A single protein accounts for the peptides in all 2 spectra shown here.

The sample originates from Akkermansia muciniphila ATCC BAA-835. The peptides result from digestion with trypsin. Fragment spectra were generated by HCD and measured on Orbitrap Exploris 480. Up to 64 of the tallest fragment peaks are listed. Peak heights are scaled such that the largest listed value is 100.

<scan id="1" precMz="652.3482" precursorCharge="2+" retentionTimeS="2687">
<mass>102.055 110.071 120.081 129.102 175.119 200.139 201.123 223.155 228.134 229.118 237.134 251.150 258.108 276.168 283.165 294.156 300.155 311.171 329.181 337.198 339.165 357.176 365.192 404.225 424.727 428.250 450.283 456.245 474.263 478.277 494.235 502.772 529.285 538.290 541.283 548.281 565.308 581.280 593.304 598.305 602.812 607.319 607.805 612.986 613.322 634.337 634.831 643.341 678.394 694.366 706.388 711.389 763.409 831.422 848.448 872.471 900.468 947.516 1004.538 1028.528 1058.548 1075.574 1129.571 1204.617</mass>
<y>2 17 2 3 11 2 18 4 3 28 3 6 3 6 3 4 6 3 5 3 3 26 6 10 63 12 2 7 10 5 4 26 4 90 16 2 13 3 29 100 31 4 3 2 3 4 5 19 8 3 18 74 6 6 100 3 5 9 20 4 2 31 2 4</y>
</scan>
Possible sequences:
1) VEAGVHLGHQTR (99%)
Annotation: [(102.055, "E immonium"), (110.071, "H immonium"), (175.119, "y1"), (201.123, "a2"), (223.155, "HL-CO internal"), (228.134, "AGV internal"), (229.118, "b2"), (237.134, "VH internal"), (251.150, "HL internal"), (258.108, "EAG internal"), (276.168, "y2"), (294.156, "GVH internal"), (300.155, "b3"), (329.181, "a4"), (339.165, "b4-H2O"), (357.176, "b4"), (365.192, "AGVH internal"), (404.225, "y3"), (424.727, "y7^2+"), (428.250, "a5"), (456.245, "b5"), (474.263, "y8^2+"), (502.772, "y9^2+"), (529.285, "y10-H2O^2+"), (538.290, "y10^2+"), (541.283, "y4"), (565.308, "a6"), (581.280, "y5-NH3"), (593.304, "b6"), (598.305, "y5"), (602.812, "y11^2+"), (643.341, "prec-H2O^2+"), (678.394, "a7"), (694.366, "y6-NH3"), (706.388, "b7"), (711.389, "y6"), (763.409, "b8"), (831.422, "y7-NH3"), (848.448, "y7"), (872.471, "a9"), (900.468, "b9"), (947.516, "y8"), (1004.538, "y9"), (1028.528, "b10"), (1058.548, "y10-NH3"), (1075.574, "y10"), (1129.571, "b11"), (1204.617, "y11")]

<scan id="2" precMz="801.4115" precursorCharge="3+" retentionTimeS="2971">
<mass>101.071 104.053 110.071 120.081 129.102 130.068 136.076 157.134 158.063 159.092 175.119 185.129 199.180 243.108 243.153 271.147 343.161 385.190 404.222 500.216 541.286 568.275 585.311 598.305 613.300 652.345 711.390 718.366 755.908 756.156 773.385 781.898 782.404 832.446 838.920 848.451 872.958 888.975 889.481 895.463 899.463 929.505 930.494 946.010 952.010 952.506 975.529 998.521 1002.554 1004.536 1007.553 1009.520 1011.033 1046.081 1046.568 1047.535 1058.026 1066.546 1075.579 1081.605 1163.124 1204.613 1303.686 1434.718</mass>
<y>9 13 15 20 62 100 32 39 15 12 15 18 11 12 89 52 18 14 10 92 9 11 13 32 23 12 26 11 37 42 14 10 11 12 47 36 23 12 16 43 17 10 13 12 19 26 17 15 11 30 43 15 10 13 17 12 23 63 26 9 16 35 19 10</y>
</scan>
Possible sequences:
1) [Delta:H(2)C(2)]-MINDLINQMVEAGVHLGHQTR (85%)
Annotation: [(101.071, "Q immonium"), (104.053, "M immonium"), (110.071, "H immonium"), (130.068, "a1"), (158.063, "b1"), (175.119, "y1"), (243.108, "NQ internal"), (243.153, "a2"), (271.147, "b2"), (343.161, "IND internal"), (385.190, "b3"), (404.222, "y3"), (500.216, "b4"), (541.286, "y4"), (598.305, "y5"), (613.300, "b5"), (652.345, "y12^2+"), (711.390, "y6"), (773.385, "y14-NH3^2+"), (781.898, "y14^2+"), (782.404, "y14^2+ iso1"), (838.920, "y15^2+"), (848.451, "y7"), (895.463, "y16^2+"), (929.505, "y8-H2O"), (930.494, "y8-NH3"), (952.010, "y17^2+"), (952.506, "y17^2+ iso1"), (1004.536, "y9"), (1009.520, "y18^2+"), (1058.026, "y19-NH3^2+"), (1066.546, "y19^2+"), (1075.579, "y10"), (1204.613, "y11"), (1303.686, "y12"), (1434.718, "y13")]

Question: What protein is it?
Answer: Small ribosomal subunit protein uS2 (rpsB, B2UPX6).

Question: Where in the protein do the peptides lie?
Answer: MINDLINQMVEAGVHLGHQTR (1-21), VEAGVHLGHQTR (10-21).

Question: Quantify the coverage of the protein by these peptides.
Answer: 21 of 231 residues; coverage 9%.